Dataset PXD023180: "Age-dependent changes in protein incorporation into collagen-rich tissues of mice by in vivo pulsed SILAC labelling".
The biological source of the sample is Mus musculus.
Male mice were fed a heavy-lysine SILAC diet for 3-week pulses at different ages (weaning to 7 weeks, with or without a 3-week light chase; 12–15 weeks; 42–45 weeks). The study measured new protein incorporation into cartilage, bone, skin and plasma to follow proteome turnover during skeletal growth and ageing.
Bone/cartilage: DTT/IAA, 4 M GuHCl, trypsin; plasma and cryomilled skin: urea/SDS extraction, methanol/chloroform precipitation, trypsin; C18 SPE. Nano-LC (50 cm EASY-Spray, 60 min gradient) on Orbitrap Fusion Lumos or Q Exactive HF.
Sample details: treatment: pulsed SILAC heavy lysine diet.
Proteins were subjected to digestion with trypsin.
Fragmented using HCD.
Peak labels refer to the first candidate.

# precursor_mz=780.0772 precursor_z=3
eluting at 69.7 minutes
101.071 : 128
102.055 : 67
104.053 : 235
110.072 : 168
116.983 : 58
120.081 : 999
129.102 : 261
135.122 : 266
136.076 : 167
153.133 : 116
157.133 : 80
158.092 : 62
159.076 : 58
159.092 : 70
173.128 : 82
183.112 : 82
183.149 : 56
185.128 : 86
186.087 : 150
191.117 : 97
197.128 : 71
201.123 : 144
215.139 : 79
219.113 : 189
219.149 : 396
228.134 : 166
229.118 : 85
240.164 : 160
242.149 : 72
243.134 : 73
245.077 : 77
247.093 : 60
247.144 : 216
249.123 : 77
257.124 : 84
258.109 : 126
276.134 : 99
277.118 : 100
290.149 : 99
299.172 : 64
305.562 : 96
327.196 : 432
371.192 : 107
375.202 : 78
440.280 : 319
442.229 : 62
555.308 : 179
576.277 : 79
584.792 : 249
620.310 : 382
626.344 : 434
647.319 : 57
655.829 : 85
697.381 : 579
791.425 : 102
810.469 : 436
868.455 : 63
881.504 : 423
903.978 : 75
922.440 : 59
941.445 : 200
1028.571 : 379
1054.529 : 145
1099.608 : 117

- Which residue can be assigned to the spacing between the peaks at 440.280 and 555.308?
  The distance between the peaks is 115.028, which fits the residue mass of aspartate (D), 115.027.

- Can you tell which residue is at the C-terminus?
  Lysine (K).

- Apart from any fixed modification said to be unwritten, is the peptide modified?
  Yes, the following: a heavy SILAC label on K5 and a heavy SILAC label on K22.

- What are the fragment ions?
  153.133: y1; 240.164: y2; 327.196: y3; 440.280: y4; 555.308: y5; 626.344: y6; 697.381: y7; 810.469: y8; 881.504: y9; 1028.571: y10; 1099.608: y11; 247.144: b2; 375.202: b3; 941.445: b8; 1054.529: b9; 584.792: b10^2; 620.310: b11^2; 655.829: b12^2; 135.122: y1-H2O; 791.425: y16-H2O^2; 576.277: b10-NH3^2; 647.319: b12-NH3^2; 219.149: a2; 157.133: int. AL-CO; 158.092: int. NA-CO; 173.128: int. IS-CO; 183.112: int. IS-H2O; 185.128: int. AL; 186.087: int. NA; 191.117: int. AF-CO; 201.123: int. IS; 219.113: int. AF; 228.134: int. LN; 229.118: int. DI; 257.124: int. NAA; 258.109: int. AAD; 276.134: int. FQ; 290.149: int. AAF; 299.172: int. LNA; 371.192: int. LAAD; 101.071: immonium Q; 104.053: immonium M; 120.081: immonium F

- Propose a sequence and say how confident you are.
  VFQDK[Label:13C(6)]DAMLNAAFALAADISSK[Label:13C(6)]
Posterior probability: 0.99
Lower-ranked matches: n/a

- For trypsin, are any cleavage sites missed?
  Count: 0.

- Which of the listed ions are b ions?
  b2, b3, b8, b9, b10, b11 and b12.

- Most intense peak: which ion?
  Peak at m/z 120.081, assigned immonium F: the immonium ion of phenylalanine.